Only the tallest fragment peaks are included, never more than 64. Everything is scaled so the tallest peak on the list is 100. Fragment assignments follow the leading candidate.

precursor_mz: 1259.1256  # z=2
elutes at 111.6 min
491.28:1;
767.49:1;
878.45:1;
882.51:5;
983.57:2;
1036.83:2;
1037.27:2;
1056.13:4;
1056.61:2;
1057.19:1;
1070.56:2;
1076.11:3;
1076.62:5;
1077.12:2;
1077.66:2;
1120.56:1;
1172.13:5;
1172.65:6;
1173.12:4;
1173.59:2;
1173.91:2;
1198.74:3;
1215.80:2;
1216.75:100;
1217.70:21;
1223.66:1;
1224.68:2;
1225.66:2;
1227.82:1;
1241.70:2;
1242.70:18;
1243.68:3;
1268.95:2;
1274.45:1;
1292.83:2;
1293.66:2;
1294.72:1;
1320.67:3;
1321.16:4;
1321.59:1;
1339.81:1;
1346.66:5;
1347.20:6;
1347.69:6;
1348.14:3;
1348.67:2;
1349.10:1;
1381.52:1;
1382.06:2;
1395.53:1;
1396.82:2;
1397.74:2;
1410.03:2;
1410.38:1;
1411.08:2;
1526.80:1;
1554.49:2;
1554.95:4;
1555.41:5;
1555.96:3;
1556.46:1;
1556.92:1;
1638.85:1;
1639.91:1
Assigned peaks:
1397.74	y10
1216.75	b12-H2O
1346.66	b13-NH3
1217.70	b12-H2O isotope
Ranked matches: {"LGEHNIDVLEGGEQFIDAEK[+304.2054]": "45%"}
Observed mass: 2516.237 Da

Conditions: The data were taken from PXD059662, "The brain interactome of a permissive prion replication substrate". The biological material was derived from Mus musculus. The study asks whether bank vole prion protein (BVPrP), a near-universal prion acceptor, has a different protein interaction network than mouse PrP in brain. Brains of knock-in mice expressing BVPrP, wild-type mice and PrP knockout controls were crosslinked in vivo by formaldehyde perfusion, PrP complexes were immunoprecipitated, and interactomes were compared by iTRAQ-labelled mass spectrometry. Recorded for this sample: material: brain; treatment: in vivo formaldehyde crosslinking (transcardiac perfusion); extract: anti-PrP immunoprecipitation eluate (HuM-D18 Fab), tryptic peptides. Digestion was done with trypsin. MS instrument: Orbitrap Fusion | fragmentation: CID. Fragment masses are of low resolution, good to about 0.5 m/z.